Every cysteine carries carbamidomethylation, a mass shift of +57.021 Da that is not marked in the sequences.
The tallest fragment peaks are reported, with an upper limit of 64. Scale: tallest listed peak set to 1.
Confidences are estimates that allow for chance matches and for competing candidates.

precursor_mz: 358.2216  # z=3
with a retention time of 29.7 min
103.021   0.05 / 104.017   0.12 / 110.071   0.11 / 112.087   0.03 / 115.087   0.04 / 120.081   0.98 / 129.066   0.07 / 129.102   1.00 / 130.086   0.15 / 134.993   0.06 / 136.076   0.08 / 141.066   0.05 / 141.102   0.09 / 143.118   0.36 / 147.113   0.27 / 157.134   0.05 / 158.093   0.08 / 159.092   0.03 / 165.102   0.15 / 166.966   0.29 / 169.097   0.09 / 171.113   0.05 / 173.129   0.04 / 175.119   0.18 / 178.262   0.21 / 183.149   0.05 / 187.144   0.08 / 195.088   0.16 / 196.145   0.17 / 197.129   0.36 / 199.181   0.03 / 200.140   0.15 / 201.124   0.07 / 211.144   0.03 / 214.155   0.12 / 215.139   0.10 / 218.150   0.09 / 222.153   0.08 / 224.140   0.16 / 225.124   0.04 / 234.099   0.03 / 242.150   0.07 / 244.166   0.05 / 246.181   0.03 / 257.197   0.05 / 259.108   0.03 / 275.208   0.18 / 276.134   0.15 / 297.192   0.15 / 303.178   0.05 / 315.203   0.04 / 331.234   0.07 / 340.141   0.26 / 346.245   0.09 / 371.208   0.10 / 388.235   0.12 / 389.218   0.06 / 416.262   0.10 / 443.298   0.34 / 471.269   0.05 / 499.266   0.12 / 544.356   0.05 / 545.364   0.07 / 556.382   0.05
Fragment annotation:
147.11 y1+
275.21 y2+
346.25 y3+
443.30 y4+
222.15 y4++
556.38 y5+
416.26 y7++
242.15 b2+
389.22 b3+
129.10 y1-H2O+
130.09 y1-NH3+
257.20 y2-H2O+
224.14 b2-H2O+
225.12 b2-NH3+
371.21 b3-H2O+
499.27 b4-H2O+
214.16 a2+
297.19 PAK internal
120.08 immonium F
Match: QLFQLPAKK
Confidence in the match: almost certain
Share of listed intensity explained: 48%; Bonds covered: 7 of 8; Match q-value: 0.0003; From protein: Mortality factor 4-like protein 2 (MORF4L2, Q15014); Position in protein: 145-153; Organism: Homo sapiens; Observed mass: 1071.643 Da; Order not fixed by the main ion series: Q1-L2

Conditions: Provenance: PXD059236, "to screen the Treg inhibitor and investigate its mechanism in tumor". Sample source (organism): Homo sapiens. Protease used: trypsin. How were the spectra acquired? On Orbitrap Fusion Lumos, using HCD.